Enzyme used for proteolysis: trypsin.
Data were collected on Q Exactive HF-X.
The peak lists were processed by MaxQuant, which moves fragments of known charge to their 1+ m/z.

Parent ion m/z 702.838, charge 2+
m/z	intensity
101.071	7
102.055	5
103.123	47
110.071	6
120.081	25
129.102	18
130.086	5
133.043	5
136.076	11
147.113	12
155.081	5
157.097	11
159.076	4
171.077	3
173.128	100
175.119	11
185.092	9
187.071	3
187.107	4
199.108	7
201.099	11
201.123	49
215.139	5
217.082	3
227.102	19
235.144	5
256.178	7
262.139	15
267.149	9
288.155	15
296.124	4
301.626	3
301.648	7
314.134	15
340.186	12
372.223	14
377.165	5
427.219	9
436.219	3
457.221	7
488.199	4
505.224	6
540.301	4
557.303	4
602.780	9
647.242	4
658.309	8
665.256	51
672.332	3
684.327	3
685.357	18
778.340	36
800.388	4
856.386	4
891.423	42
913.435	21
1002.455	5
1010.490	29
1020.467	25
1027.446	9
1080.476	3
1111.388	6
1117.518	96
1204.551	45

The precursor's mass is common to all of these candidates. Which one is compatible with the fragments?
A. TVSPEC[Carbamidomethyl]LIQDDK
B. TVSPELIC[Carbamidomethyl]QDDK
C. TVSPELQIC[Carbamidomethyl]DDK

Choice B, TVSPELIC[Carbamidomethyl]QDDK. Counting the matched b and y ions gives 11 for A, 13 for B and 11 for C.

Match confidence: 0.99
Fragment ions: immonium Q at 101.071, immonium E at 102.055, y1-18 at 129.102, y1-17 at 130.086, immonium C(cam) at 133.043, y1 at 147.113, int SP-28 at 157.097, a2 at 173.128, int SP at 185.092, int VS at 187.107, int PE-28 at 199.108, b2 at 201.123, int PE at 227.102, y2 at 262.139, b3 at 288.155, int SPE-18 at 296.124, int SPE at 314.134, int PEL at 340.186, y3 at 377.165, int SPEL at 427.219, y4-17 at 488.199, y4 at 505.224, y10^2 at 602.780, y5-18 at 647.242, y5 at 665.256, y6 at 778.340, y7 at 891.423, y8-18 at 1002.455, b9-18 at 1010.490, y8 at 1020.467, y9 at 1117.518, y10 at 1204.551